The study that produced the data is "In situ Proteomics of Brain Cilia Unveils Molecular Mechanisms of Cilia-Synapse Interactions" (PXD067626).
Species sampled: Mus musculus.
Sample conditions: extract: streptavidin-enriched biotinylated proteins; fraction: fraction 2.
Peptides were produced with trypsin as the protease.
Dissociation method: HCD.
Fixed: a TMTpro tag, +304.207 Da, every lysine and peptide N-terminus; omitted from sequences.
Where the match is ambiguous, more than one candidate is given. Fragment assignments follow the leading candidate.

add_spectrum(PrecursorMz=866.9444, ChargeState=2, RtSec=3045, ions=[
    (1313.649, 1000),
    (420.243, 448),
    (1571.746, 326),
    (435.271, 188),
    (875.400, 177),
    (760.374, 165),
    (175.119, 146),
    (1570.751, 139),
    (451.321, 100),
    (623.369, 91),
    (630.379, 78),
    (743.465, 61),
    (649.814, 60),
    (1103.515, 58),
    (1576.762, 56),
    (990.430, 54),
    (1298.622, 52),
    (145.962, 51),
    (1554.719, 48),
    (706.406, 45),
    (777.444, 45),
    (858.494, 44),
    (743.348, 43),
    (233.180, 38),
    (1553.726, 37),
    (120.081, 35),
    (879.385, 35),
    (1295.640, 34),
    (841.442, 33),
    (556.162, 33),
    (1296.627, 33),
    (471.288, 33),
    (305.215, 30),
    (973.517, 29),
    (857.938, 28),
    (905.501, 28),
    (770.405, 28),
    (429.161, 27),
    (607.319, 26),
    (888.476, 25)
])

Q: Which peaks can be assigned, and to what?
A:
175.119,y1 +R
435.271,y3 +FI
607.319,y5 +GD
760.374,y6 +H(ox)
875.400,y7 +D
990.430,y8 +D
1103.515,y9 +L
1313.649,y11 +PL
420.243,b1 +D
630.379,b3 +PL
743.465,b4 +L
858.494,b5 +D
973.517,b6 +D
1298.622,b9 +H(ox)GD
649.814,b9++
743.348,y6-NH3
1295.640,y11-H2O
1296.627,y11-NH3
857.938,parent-H2O++
120.081,Imm-F
305.215,tag ion

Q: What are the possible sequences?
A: DPLLDDH(ox)GDFIR
Est. probability: 90%

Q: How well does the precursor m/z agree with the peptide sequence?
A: Error -0.6 ppm vs. calculated m/z 866.9449.

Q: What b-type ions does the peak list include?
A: b1, b3, b4, b5, b6 and b9.

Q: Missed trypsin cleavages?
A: No site was missed.

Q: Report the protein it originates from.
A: Unconventional myosin-VI (Myo6, Q64331), residues 308 to 319.